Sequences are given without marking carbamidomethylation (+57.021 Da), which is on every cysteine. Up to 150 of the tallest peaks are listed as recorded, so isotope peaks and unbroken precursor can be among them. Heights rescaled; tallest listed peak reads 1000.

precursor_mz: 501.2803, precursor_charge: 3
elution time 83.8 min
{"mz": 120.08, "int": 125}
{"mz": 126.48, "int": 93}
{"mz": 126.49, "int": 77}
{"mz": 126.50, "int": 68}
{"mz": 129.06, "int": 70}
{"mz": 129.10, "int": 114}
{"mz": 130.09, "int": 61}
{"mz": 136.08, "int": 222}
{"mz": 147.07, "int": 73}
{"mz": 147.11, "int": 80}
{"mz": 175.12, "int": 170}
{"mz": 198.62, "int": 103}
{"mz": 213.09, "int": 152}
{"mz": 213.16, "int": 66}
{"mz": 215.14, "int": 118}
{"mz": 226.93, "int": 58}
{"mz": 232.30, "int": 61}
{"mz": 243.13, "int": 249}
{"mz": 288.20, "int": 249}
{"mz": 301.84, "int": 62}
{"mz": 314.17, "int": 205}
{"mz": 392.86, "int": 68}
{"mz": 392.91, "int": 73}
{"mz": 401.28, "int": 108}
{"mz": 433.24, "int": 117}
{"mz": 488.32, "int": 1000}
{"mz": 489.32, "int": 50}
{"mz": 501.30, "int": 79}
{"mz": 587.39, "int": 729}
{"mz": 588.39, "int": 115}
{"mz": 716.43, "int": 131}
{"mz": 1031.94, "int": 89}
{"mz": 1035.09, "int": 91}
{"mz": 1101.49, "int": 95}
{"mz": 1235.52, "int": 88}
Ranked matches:
- LEAFPDLEVSIIR	firm
PTMs: none
Molecular formula: C69H112N16O21
Share of listed intensity explained: 64%
Protein match: PWWP domain-containing protein (SMACR_04341, A0A8S9A1I4)
Location: 476-488
Organism: Sordaria macrospora
Precursor neutral mass: 1500.819 Da
What each peak is: 120.08 is imm. F, 175.12 is y1, 213.09 is internal PD, 215.14 is a2, 243.13 is b2, 288.20 is y2, 314.17 is b3, 401.28 is y3, 488.32 is y4, 489.32 is y4 iso1, 587.39 is y5, 588.39 is y5 iso1, 716.43 is y6

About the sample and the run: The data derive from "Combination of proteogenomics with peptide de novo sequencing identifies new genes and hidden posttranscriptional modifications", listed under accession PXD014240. Sample from Sordaria macrospora. Experimental condition: strain: R19027 (wild type); genotype: wild type; genome: PRJNA391581; material: mycelium; time: 7 days; medium: BMM liquid medium; method: trypsin digestion, pH 8. Digestion enzyme: trypsin.